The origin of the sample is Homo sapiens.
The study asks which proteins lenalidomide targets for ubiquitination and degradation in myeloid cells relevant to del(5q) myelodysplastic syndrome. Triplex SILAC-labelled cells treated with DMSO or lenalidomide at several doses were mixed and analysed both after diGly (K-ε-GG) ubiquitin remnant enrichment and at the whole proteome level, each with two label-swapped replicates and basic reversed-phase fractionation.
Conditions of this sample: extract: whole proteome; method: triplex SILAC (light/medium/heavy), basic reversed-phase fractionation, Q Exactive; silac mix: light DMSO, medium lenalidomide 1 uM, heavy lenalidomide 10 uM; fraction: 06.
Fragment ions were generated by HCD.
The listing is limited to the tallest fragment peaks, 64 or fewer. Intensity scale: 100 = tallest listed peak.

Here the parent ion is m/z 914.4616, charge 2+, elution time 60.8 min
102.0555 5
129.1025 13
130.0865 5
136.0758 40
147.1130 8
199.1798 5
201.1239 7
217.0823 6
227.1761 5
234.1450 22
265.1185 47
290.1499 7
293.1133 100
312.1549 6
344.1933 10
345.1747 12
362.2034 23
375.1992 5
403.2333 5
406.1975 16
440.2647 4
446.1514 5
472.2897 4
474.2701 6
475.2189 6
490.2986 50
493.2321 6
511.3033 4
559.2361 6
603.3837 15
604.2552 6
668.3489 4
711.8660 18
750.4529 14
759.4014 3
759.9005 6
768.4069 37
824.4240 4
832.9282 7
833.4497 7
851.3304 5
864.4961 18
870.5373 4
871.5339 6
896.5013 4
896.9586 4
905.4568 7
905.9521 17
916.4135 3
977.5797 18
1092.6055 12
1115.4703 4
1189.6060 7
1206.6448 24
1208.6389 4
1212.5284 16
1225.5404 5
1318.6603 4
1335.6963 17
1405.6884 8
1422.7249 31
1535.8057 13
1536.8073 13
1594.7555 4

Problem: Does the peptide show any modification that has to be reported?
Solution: Modifications to report: none.

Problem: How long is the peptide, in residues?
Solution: 15 amino acid residues.

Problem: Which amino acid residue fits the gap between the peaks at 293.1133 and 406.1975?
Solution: Subtraction gives 113.0842, which matches the residue mass of leucine or isoleucine (L/I) (113.0841).

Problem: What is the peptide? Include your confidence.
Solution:
#1 YELSENDLNFIKQSK, 0.99

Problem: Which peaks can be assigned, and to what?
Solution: 147.11 [y1], 234.15 [y2], 362.20 [y3], 490.30 [y4], 603.38 [y5], 750.45 [y6], 864.50 [y7], 977.58 [y8], 1092.61 [y9], 1206.64 [y10], 1335.70 [y11], 668.35 [y11^2+], 1422.72 [y12], 711.87 [y12^2+], 1535.81 [y13], 768.41 [y13^2+], 832.93 [y14^2+], 293.11 [b2], 406.20 [b3], 493.23 [b4], 1225.54 [b10], 129.10 [y1-H2O], 130.09 [y1-NH3], 344.19 [y3-H2O], 345.17 [y3-NH3], 472.29 [y4-H2O], 1318.66 [y11-NH3], 1405.69 [y12-NH3], 759.40 [y13-H2O^2+], 759.90 [y13-NH3^2+], 475.22 [b4-H2O], 265.12 [a2], 905.46 [precursor-H2O^2+], 905.95 [precursor-NH3^2+], 201.12 [internal LS], 217.08 [internal SE], 446.15 [internal SEND], 102.06 [imm. E], 136.08 [imm. Y], 1536.81 [y13 iso1]

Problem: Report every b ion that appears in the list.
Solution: b2, b3, b4 and b10.

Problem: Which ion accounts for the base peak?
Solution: The peak at m/z 293.1133 is b2: the first 2 residues (YE), charge 1+.

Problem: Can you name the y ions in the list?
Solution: y1, y2, y3, y4, y5, y6, y7, y8, y9, y10, y11, y12, y13 and y14.

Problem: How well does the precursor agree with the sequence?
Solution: The m/z should be 914.4598 in theory, so the error is +2.0 ppm.